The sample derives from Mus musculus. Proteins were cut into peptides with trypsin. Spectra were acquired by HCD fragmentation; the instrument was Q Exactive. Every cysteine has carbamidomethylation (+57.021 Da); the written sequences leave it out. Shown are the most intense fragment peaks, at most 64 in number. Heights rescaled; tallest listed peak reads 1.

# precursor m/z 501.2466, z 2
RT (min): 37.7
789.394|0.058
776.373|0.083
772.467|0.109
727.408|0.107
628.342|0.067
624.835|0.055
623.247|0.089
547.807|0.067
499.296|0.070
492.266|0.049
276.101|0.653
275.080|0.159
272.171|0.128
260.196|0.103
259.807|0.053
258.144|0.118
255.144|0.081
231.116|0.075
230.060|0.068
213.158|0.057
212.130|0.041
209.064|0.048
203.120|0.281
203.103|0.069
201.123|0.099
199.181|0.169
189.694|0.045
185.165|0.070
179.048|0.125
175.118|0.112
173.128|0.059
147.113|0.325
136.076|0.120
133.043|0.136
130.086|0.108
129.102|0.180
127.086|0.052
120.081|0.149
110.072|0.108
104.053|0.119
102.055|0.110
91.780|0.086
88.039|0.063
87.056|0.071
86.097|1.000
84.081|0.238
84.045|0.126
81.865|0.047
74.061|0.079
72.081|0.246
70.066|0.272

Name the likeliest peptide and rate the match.
1. CNVENLPR (99%)

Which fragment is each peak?
imm(P) at 70.066, imm(V) at 72.081, imm(E-H2O) at 84.045, imm(L/I) at 86.097, imm(N) at 87.056, imm(E) at 102.055, a1 at 133.043, y1 at 175.118, y2-NH3 at 255.144, y2 at 272.171, b2 at 275.080, y4 at 499.296, y5 at 628.342, y6 at 727.408

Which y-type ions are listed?
y1, y2, y4, y5 and y6.

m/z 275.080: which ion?
The signal at m/z 275.080 is annotated b2: the first 2 residues (CN), charge 1+.